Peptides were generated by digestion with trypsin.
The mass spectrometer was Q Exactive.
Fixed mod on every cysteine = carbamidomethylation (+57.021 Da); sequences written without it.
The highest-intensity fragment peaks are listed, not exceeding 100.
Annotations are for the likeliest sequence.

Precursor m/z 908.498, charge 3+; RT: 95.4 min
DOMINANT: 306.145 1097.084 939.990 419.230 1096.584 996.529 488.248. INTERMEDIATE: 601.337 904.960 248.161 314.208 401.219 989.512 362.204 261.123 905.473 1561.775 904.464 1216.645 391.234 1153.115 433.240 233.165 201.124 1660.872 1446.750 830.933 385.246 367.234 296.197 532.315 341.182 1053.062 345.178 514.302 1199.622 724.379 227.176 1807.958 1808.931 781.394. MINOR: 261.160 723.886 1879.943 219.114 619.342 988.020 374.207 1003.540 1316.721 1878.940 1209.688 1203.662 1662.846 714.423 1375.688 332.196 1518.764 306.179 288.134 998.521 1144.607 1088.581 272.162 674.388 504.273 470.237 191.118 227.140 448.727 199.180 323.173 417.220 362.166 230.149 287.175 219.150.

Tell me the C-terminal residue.
Lysine, written K.

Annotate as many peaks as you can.
y2 at 248.161 | y3 at 362.204 | y4 at 433.240 | y5 at 504.273 | y7 at 674.388 | y10 at 989.512 | y12 at 1216.645 | y14 at 1446.750 | y14++ at 723.886 | y15 at 1561.775 | y15++ at 781.394 | y16 at 1660.872 | y16++ at 830.933 | y17++ at 904.464 | y18 at 1878.940 | y18++ at 939.990 | y19++ at 996.529 | y20++ at 1053.062 | y21++ at 1096.584 | y22++ at 1153.115 | y23++ at 1209.688 | b3 at 306.145 | b4 at 419.230 | b5 at 532.315 | b6 at 619.342 | y2-H2O at 230.149 | y3-NH3 at 345.178 | y12-NH3 at 1199.622 | y19-NH3++ at 988.020 | y22-NH3++ at 1144.607 | b3-H2O at 288.134 | b4-H2O at 401.219 | b5-H2O at 514.302 | b6-H2O at 601.337 | b7-H2O at 714.423 | a4 at 391.234 | internal AF-CO at 191.118 | internal LL-CO at 199.180 | internal LS at 201.124 | internal AF at 219.114 | internal LL at 227.176 | internal FL-CO at 233.165 | internal FL at 261.160 | internal LLS-H2O at 296.197 | internal LLS at 314.208 | internal AFL at 332.196 | internal SILA at 385.246 | y17++ isotope at 904.960 | y21++ isotope at 1097.084 | y18 isotope at 1879.943

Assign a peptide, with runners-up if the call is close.
SAFLLSILAFVDMVARPSMGLAANTK
Reliability: 99%

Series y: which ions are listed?
y2, y3, y4, y5, y7, y10, y12, y14, y15, y16, y17, y18, y19, y20, y21, y22 and y23.

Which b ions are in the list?
b3, b4, b5 and b6.

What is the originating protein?
Monocarboxylate transporter 1 (Slc16a1, P53986), residues 291 to 316.

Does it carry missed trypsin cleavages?
No site was missed.